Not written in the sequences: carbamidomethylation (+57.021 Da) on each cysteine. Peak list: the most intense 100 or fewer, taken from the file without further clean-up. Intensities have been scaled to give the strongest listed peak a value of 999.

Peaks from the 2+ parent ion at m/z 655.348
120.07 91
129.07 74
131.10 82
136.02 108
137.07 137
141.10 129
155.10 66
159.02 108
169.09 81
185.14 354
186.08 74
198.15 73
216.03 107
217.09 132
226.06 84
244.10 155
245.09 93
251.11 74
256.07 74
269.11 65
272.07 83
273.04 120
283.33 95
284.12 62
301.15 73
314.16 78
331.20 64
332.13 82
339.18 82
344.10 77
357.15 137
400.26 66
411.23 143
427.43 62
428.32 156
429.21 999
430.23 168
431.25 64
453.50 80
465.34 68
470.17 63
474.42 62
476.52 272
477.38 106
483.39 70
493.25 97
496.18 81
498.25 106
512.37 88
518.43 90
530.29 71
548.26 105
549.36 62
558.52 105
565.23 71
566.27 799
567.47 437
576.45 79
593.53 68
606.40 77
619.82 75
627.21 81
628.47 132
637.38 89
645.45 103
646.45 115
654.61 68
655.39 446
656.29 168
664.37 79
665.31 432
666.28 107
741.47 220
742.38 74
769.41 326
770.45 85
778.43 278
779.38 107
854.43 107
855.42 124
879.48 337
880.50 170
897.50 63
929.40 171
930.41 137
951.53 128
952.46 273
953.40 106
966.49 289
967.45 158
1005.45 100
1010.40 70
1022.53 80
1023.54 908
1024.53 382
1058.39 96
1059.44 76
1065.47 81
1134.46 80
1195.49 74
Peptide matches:
#1 ASQGSTLVHPFR[+10.0083] | 0.99
Modifications: a heavy SILAC label on R12
Chemical formula: C51[13C]6H90N14[15N]4O17
Calculated monoisotopic mass: 1308.6814 Da
Backbone bonds with an ion: 11 of 11
Protein match: Nucleolar protein 14 (NOP14, P78316)
Protein positions: 628-639
Observed mass: 1308.681 Da
Fragment ions: 120.07 F immonium | 131.10 a2 | 141.10 b2-H2O | 159.02 b2 | 185.14 y1 | 269.11 b3-H2O | 314.16 y2-H2O | 332.13 y2 | 344.10 b4 | 411.23 y3-H2O | 429.21 y3 | 430.23 y3 13C | 512.37 y9^2 | 548.26 y4-H2O | 566.27 y4 | 576.45 y10^2 | 619.82 y11^2 | 627.21 b7-H2O | 646.45 p-H2O^2 | 665.31 y5 | 666.28 y5 13C | 778.43 y6 | 779.38 y6 13C | 879.48 y7 | 880.50 y7 13C | 966.49 y8 | 967.45 y8 13C | 1023.54 y9 | 1024.53 y9 13C

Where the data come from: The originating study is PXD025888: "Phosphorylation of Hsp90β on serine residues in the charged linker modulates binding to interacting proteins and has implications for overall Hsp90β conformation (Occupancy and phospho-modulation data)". The sample was obtained from Homo sapiens. Instrument of acquisition: Orbitrap Fusion. Expect fragment mass errors of up to 0.5 m/z.